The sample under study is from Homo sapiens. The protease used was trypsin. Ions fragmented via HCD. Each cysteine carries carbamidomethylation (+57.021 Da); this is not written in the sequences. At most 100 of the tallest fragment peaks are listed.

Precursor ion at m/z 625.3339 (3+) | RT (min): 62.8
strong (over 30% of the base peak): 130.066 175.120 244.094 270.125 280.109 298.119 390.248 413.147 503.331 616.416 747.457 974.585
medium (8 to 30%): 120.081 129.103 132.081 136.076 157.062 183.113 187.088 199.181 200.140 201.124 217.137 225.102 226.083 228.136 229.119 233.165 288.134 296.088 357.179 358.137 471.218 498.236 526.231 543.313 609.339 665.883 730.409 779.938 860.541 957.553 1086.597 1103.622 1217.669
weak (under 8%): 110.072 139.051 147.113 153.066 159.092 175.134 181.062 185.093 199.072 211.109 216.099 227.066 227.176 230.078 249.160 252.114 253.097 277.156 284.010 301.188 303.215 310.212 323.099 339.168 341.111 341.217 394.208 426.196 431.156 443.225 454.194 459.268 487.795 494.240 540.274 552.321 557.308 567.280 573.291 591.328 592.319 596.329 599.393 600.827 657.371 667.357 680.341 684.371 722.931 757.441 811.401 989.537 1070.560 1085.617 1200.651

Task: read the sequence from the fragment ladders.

The neutral mass calculated from the precursor m/z 625.3339 and charge 3+ is 1872.980 Da.

Here is the y series, read from the C-terminus and starting from water plus a proton (19.018):
y1 175.120: +156.102 = R
y2 303.215: +128.095 = K
y3 390.248: +87.033 = S
y4 503.331: +113.083 = L/I
y5 616.416: +113.085 = L/I
y6 747.457: +131.041 = M
y7 860.541: +113.084 = L/I
y8 974.585: +114.044 = N
y9 1103.622: +129.037 = E
y10 1217.669: +114.047 = N
Beyond the last y ion, up to the whole peptide (MH+): 656.32 = an open gap

What the steps support is [gap 656.32]NENLMLLSKR; they leave the rest open. Each L may be isoleucine.

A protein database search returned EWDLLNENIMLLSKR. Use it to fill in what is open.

656.32 Da is EWDLL, whose residues add up to 656.317.
The peptide's calculated mass is 1872.977 Da.

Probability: 99%
Peaks accounted for:
m/z 159.092: immonium W
m/z 175.120: y1
m/z 183.113: int(LS-H2O)
m/z 199.181: int(LL-CO)
m/z 200.140: int(LN-CO)
m/z 201.124: int(LS)
m/z 216.099: int(NE-CO)
m/z 226.083: int(NE-H2O)
m/z 227.176: int(LL)
m/z 228.136: int(LN)
m/z 229.119: int(DL)
m/z 244.094: int(NE)
m/z 288.134: a2
m/z 298.119: b2-H2O
m/z 303.215: y2
m/z 339.168: int(LNE-H2O)
m/z 341.217: int(LLN)
m/z 357.179: int(LNE)
m/z 358.137: int(NEN)
m/z 390.248: y3
m/z 413.147: b3-H2O
m/z 431.156: b3
m/z 471.218: int(LNEN)
m/z 487.795: y8^2
m/z 503.331: y4
m/z 526.231: b4-H2O
m/z 543.313: y9-H2O^2
m/z 552.321: y9^2
m/z 599.393: y5-NH3
m/z 600.827: y10-NH3^2
m/z 609.339: y10^2
m/z 616.416: y5
m/z 657.371: y11-NH3^2
m/z 665.883: y11^2
m/z 747.457: y6
m/z 779.938: y13^2
m/z 860.541: y7
m/z 957.553: y8-NH3
m/z 974.585: y8
m/z 1085.617: y9-H2O
m/z 1086.597: y9-NH3
m/z 1103.622: y9
m/z 1200.651: y10-NH3
m/z 1217.669: y10